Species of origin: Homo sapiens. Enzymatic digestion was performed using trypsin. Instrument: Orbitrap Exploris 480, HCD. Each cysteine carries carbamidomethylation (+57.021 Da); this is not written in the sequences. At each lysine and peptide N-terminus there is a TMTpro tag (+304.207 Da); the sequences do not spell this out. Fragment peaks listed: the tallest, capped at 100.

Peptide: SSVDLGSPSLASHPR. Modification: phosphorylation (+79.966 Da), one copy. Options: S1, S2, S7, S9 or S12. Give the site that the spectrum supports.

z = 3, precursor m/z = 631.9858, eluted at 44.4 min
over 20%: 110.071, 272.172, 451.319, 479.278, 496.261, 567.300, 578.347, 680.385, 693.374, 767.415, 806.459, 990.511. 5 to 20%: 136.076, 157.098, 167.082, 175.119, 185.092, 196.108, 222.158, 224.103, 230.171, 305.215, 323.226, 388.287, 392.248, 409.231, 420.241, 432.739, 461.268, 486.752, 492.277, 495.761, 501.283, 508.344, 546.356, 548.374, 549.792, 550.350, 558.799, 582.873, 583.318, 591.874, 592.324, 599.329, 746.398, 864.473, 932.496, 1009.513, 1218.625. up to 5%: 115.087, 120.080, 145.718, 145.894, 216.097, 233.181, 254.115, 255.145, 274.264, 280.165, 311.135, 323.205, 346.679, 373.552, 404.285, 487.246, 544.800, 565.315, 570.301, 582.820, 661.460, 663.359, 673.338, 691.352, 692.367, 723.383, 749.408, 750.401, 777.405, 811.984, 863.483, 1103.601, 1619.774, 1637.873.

Result: site S7, SSVDLGS(+79.97)PSLASHPR. The ions y8++ at 432.739, y7+ at 767.415 and y8+ at 864.473 fit S7 and not S9. Take b2+ at 479.278, b4+ at 693.374 and b5+ at 806.459: this evidence fits S7 and not S2. With the modification on S7 there is a fit to y4+ at 496.261, y5+ at 567.300 and y7+ at 767.415; with it on S12 there is not.

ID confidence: near certain, 99%
Peak identities: {"y1+ +R": 175.119, "y2+ +P": 272.172, "y3+ +H": 409.231, "y4+ +S": 496.261, "y5+ +A": 567.300, "y6+ +L": 680.385, "y7+ +S": 767.415, "y8+ +P": 864.473, "y8++": 432.739, "b1+ +S": 392.248, "b2+ +S": 479.278, "b3+ +V": 578.347, "b4+ +D": 693.374, "b5+ +L": 806.459, "b6+ +G": 863.483, "y2-NH3+": 255.145, "y6-NH3+": 663.359, "y7-H2O+": 749.408, "y10-H3PO4+": 990.511, "y10-H3PO4++": 495.761, "y11-H3PO4+": 1103.601, "y12-H3PO4+": 1218.625, "b2-H2O+": 461.268, "b7-H3PO4+": 932.496, "a3+": 550.350, "prec-H3PO4+++": 599.329, "internal-PS-CO": 157.098, "internal-PS-H2O": 167.082, "internal-PS": 185.092, "H immonium": 110.071, "cleaved tag": 305.215}